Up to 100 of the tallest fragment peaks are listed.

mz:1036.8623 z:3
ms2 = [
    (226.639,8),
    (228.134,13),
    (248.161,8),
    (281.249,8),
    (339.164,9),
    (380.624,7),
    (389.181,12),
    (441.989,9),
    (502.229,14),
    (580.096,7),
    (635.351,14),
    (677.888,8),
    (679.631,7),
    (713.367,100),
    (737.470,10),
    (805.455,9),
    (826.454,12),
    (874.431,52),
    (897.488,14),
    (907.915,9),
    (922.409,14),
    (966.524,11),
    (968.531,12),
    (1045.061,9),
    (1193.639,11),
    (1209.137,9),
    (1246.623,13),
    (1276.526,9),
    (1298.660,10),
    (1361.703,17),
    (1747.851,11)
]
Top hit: AVPNPVINPYQPAPPSGYFMAAIPQAQNR
Chance of being right: 0.45
Alternative assignments: AVPNPVLNPYQPAPPSGYFMAAIPQAQNR - 0.45
These differ only by I and L, which have the same mass.
Fragment ions for the first candidate: 228.134: IN internal | 339.164: PPSG internal | 389.181: PYQ internal | 502.229: PPSGY internal | 635.351: PNPVIN internal | 713.367: y6 | 805.455: b8 | 826.454: y7 | 874.431: y16^2+ | 897.488: y8 | 968.531: y9 | 1193.639: b11 | 1246.623: y11 | 1361.703: b13 | 1747.851: y16

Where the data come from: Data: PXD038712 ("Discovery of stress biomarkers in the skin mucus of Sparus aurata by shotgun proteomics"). The sample derives from Sparus aurata. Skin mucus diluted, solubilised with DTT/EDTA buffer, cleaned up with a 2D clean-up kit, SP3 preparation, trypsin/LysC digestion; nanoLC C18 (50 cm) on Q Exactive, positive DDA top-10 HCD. Sample details: material: skin mucus; treatment: hypoxia. The protease here was trypsin. Instrument for these spectra: Q Exactive.